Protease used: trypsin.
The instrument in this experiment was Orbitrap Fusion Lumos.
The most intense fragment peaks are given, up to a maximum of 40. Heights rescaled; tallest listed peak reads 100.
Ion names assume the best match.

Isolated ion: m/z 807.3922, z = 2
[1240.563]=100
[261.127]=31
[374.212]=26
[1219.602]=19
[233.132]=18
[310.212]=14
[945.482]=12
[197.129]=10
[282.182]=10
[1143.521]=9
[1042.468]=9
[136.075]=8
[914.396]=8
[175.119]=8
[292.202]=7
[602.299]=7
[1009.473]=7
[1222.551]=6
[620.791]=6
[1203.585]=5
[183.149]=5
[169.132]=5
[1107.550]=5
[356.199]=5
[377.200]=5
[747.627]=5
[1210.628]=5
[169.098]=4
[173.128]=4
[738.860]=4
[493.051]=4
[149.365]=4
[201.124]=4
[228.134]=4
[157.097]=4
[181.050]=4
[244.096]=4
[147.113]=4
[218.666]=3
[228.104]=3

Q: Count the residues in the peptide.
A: 15 residues.

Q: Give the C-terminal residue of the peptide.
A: The residue is arginine (R).

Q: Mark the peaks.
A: y1 (175.119), b2-CH4SO (197.129), a2 (233.132), b2 (261.127), b3-CH4SO (310.212), b3-H2O (356.199), b3 (374.212), y3 (377.200), y12++ (620.791), y8 (914.396), y10 (1042.468), y11 (1143.521), y12-H2O (1222.551), y12 (1240.563)

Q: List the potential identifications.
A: M[Oxidation]LLPTGASSFSEAMR 0.99